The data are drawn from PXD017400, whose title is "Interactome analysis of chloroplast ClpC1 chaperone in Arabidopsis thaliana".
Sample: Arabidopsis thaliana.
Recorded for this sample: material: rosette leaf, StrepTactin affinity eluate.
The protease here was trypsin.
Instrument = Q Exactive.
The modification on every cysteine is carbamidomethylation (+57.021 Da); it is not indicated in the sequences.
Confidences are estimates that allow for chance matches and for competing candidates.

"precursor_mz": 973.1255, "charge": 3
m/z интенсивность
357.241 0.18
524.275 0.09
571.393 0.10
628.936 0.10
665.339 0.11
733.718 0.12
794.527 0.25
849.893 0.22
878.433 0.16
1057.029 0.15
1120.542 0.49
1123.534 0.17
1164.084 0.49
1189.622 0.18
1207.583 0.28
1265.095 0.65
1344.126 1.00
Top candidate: TESADSSEADIEQEHVDGAFVETILPK [low]
Identified fragments:
357.241 y3
1120.542 y20++
1207.583 y22++
1265.095 y23++
1344.126 y25++